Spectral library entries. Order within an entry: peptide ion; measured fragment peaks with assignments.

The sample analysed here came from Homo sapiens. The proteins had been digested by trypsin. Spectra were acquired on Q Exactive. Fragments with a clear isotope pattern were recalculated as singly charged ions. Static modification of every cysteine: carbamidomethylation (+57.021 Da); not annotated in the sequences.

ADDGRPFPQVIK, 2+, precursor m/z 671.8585
260.195[0.02] (y2)
359.261[0.02] (y3)
405.226[0.02]
515.219[0.02] (b5)
578.276[0.01]
584.374[0.02] (y5)
619.327[0.02]
649.330[0.04]
673.849[0.02]
737.306[0.03]
759.345[0.03] (b7)
799.429[0.02]
952.398[0.01]
953.404[0.02]
984.455[0.06] (b9)
1041.615[0.03] (y9)
1055.529[0.02] (a10)
1083.519[0.06] (b10)
1115.460[0.03]
1156.643[0.03] (y10)
1221.644[0.01]
1233.650[0.04]
1260.674[0.02]
1277.675[0.04]
1279.690[0.05]
1284.662[0.03]
1306.665[0.02]
1325.658[0.14]
1342.704[1.00] (parent)
Reliability: 99%